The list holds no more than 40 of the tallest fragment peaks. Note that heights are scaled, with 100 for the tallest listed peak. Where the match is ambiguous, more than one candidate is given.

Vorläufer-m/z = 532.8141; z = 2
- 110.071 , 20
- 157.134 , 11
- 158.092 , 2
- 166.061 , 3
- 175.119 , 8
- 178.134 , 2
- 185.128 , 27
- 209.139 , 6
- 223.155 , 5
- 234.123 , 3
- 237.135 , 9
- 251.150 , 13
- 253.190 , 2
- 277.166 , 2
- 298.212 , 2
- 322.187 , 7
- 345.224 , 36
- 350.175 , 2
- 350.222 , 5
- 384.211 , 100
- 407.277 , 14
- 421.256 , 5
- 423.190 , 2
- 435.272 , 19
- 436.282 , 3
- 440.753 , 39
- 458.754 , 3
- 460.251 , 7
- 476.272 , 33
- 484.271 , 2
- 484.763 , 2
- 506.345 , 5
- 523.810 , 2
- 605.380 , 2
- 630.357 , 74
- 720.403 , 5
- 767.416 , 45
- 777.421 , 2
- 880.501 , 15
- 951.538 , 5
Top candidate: IALHVADGLR (confidence 99%)
Share of listed intensity explained: 93%
Cleavages seen: 8 of 9
Precursor neutral mass: 1063.614 Da
Order not fixed by the main ion series: V5-A6
Ions assigned:
110.071	imm(H)
157.134	a2
158.092	y1-NH3
175.119	y1
185.128	b2
209.139	HV-CO internal
223.155	LH-CO internal
237.135	HV internal
251.150	LH internal
298.212	b3
322.187	ALH internal
345.224	y3
384.211	y7²⁺
407.277	a4
421.256	ALHV internal
435.272	b4
440.753	y8²⁺
460.251	y4
476.272	y9²⁺
523.810	precursor-H2O²⁺
605.380	b6
630.357	y6
720.403	b7
767.416	y7
777.421	b8
880.501	y8
951.538	y9

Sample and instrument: Sample details: run type: standard. Spectra were acquired by HCD fragmentation. Source: synthetic peptides.